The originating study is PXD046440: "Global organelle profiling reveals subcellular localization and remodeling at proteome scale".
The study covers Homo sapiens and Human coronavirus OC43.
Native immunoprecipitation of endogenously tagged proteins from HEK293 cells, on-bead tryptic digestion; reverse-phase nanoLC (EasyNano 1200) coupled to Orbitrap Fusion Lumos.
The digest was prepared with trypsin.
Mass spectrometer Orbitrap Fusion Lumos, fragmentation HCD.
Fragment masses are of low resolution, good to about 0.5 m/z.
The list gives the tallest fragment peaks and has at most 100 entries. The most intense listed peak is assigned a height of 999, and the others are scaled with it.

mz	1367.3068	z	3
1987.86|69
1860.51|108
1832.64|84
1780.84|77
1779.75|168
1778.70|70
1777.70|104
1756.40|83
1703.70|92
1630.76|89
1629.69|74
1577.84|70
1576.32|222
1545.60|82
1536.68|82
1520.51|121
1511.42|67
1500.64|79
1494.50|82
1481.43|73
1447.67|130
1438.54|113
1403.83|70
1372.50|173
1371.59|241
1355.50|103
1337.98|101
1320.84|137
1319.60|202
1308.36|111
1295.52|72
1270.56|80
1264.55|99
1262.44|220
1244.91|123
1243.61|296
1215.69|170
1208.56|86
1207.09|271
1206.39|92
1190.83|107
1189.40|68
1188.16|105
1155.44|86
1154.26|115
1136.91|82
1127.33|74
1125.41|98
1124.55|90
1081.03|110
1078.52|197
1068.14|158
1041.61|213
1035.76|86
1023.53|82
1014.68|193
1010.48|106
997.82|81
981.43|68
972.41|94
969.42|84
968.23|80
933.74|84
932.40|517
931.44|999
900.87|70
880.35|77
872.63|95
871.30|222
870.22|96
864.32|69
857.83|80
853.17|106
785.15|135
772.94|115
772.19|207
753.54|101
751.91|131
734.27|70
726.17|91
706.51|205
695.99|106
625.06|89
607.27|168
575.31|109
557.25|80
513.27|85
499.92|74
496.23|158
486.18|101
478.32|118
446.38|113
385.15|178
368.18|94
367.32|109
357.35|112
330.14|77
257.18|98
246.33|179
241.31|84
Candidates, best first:
1. TQHEEFVTSLAQQQQQQQQQQQQLQM[Oxidation]PQMEAEVK picked at isotope +1	speculative, 35%
2. TQHEEFVTSLAQ[Deamidated]QQQQQQQQQQQLQM[Oxidation]PQMEAEVK	speculative, 15%
3. TQHEEFVTSLAQQ[Deamidated]QQQQQQQQQQLQM[Oxidation]PQMEAEVK	speculative, 15%
Neutral mass: 4098.899 Da (M+1 peak)
Annotation for the first candidate: 246.33 (y2), 367.32 (b3), 446.38 (y4), 496.23 (b4), 557.25 (y5-H2O), 575.31 (y5), 607.27 (b5-H2O), 625.06 (b5), 706.51 (y6), 772.19 (b6), 871.30 (b7), 931.44 (y8), 932.40 (y8+i), 972.41 (b8), 1078.52 (y9), 1206.39 (y10), 1243.61 (b11), 1319.60 (y11), 1371.59 (b12), 1372.50 (b12+i), 1447.67 (y12), 1511.42 (b25²⁺), 1703.70 (y14)